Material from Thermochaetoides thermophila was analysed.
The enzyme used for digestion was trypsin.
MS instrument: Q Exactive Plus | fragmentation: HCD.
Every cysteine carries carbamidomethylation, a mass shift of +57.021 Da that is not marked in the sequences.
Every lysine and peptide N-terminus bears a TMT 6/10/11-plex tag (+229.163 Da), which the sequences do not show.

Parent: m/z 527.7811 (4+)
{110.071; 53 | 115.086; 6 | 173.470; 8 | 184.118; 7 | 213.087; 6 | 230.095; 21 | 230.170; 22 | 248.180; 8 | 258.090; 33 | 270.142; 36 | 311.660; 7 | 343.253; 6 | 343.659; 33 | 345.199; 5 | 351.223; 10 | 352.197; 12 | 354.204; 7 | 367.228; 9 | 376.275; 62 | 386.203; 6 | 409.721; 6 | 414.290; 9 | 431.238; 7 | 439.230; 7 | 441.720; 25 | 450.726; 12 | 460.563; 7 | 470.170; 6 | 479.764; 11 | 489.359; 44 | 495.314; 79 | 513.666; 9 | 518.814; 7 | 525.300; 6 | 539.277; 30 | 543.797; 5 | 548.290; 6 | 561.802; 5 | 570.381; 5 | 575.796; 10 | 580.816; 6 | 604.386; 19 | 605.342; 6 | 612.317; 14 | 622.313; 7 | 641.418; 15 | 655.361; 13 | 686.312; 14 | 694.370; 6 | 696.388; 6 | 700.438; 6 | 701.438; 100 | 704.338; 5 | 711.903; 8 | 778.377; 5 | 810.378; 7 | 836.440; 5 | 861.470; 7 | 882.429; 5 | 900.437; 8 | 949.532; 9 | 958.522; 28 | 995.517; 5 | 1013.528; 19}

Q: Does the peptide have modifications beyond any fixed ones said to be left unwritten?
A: Yes, it is modified: oxidation on M4.

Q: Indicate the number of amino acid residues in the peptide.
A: It contains 14 residues.

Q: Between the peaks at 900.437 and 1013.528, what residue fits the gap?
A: The difference is 113.091, which corresponds to leucine or isoleucine (L/I), residue mass 113.084.

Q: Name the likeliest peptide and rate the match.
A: HGDM[Oxidation]ITIHPCPDIK (prob. 0.99)

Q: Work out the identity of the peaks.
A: 376.275 -> y1; 489.359 -> y2; 604.386 -> y3; 701.438 -> y4; 351.223 -> y4^2; 861.470 -> y5; 431.238 -> y5^2; 958.522 -> y6; 479.764 -> y6^2; 548.290 -> y7^2; 655.361 -> y9^2; 711.903 -> y10^2; 367.228 -> b1; 184.118 -> b1^2; 539.277 -> b3; 270.142 -> b3^2; 686.312 -> b4; 343.659 -> b4^2; 900.437 -> b6; 450.726 -> b6^2; 1013.528 -> b7; 575.796 -> b8^2; 704.338 -> b10^2; 810.378 -> b12^2; 622.313 -> b4-CH4SO; 836.440 -> b6-CH4SO; 882.429 -> b6-H2O; 441.720 -> b6-H2O^2; 949.532 -> b7-CH4SO; 995.517 -> b7-H2O; 213.087 -> int. PD; 230.095 -> int. PC-CO; 258.090 -> int. PC; 352.197 -> int. TIH; 470.170 -> int. PCPD; 110.071 -> imm. H; 230.170 -> tag ion

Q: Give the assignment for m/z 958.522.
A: The peak at m/z 958.522 comes from y6, that is, the last 6 residues (PCPDIK), charge 1+.